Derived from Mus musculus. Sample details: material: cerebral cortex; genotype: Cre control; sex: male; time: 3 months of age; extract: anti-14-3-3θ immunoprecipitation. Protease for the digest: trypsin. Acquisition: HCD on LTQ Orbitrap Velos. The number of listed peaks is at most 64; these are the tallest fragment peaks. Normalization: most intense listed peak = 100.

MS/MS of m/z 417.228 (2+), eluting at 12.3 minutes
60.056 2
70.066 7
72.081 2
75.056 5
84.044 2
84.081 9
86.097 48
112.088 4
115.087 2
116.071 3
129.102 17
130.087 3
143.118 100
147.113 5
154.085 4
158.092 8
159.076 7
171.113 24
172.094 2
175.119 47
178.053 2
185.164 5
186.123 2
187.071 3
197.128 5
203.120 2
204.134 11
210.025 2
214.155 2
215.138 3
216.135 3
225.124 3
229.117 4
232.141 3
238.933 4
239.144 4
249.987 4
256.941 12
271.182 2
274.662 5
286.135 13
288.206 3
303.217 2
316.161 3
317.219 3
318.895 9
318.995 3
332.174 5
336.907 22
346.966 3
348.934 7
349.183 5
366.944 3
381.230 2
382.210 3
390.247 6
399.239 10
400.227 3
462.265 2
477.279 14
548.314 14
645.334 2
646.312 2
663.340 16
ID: GLDASSKR
Posterior probability: 99%
Modifications: none
Formula: C33H60N12O13
Calculated monoisotopic mass: 832.4403 Da
Explained intensity: 63%
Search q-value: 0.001
From protein: SRC kinase signaling inhibitor 1 (Srcin1, A0A571BG39)
Observed mass: 832.441 Da
Identified fragments: 175.12 [y_1], 303.22 [y_2], 390.25 [y_3], 477.28 [y_4], 239.14 [y_4++], 548.31 [y_5], 274.66 [y_5++], 663.34 [y_6], 332.17 [y_6++], 171.11 [b_2], 286.14 [b_3], 158.09 [y_1-NH3], 645.33 [y_6-H2O], 646.31 [y_6-NH3], 143.12 [a_2], 159.08 [int. AS], 187.07 [int. DA], 216.14 [int. SK], 229.12 [int. LD], 84.08 [immonium K-NH3], 86.10 [immonium L/I], 112.09 [immonium R-NH3]